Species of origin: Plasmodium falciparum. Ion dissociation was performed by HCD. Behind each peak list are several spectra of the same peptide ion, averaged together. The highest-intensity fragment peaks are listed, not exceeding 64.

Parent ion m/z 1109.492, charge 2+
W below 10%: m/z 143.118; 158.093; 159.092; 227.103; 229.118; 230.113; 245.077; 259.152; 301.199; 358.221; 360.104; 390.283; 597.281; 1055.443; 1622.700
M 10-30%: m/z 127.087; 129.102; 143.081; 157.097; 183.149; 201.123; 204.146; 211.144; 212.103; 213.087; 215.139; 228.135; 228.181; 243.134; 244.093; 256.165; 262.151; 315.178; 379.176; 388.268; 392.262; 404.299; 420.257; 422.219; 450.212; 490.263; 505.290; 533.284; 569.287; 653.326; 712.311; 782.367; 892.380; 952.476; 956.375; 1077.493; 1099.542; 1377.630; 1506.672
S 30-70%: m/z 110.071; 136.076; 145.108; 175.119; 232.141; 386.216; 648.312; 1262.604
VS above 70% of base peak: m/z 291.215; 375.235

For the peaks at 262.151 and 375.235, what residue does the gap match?
The gap is 113.084, which matches leucine or isoleucine (L/I), residue mass 113.084.

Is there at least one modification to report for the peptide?
Yes, modified as follows: an iTRAQ 4-plex tag on the N-terminus and oxidation on M2.

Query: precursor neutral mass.
(m/z − 1.00728) × 2 = 2216.969 Da.

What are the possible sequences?
[iTRAQ4plex]-SM[Oxidation]AFDEDYFGLEYDLSR [99%]

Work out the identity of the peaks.
y3: 375.235
Imm-Y: 136.076
whole tag: 145.108
y1: 175.119
b5-CH4SO: 648.312
y10: 1262.604
b3-CH4SO: 386.216
b1: 232.141
y9: 1099.542
y5: 653.326
b7-CH4SO: 892.380
y8: 952.476
a4: 569.287
y11: 1377.630
a1: 204.146
y6: 782.367
b2-CH4SO: 315.178
b7: 956.375
p-CH4SO²⁺: 1077.493
b4-CH4SO: 533.284
b5: 712.311
b2: 379.176
y4: 490.263
a3: 422.219
y12: 1506.672
b3: 450.212
internal LS: 201.123
y2: 262.151
internal LE-CO: 215.139
internal LE: 243.134
internal DL: 229.118
y1-NH3: 158.093
internal DE: 245.077
internal DED: 360.104
b8-CH4SO: 1055.443
b4: 597.281

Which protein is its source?
Aminopeptidase N (M1AAP, O96935), residues 432 to 448.